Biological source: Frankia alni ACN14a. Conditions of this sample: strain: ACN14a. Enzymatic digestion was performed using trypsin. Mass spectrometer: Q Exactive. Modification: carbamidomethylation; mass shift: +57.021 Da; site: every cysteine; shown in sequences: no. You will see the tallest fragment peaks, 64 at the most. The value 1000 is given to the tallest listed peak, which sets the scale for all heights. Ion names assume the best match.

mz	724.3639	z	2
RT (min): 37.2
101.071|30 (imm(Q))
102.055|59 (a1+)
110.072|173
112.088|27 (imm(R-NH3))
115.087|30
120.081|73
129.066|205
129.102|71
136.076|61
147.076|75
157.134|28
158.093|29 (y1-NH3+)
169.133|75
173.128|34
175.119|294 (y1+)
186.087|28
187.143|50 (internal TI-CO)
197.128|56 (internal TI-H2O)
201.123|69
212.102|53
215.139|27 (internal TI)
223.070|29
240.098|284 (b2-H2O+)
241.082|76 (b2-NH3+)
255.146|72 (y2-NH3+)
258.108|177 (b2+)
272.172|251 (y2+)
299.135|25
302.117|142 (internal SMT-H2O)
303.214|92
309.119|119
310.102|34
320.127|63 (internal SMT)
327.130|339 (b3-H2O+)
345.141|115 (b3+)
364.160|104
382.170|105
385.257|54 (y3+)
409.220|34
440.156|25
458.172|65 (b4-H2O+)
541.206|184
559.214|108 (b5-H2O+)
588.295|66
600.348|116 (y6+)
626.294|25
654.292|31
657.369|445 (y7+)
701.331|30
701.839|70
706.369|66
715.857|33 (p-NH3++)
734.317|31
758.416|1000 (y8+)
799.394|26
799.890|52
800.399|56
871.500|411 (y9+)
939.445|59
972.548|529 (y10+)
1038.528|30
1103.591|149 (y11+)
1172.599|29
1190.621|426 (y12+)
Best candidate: EQSMTITGGSALPR (0.99)
Modifications: none
Elemental formula: C59H102N18O22S
Matched intensity: 70%
Backbone bonds with an ion: 10 of 13
Order taken from the database: E1-Q2, G9-A11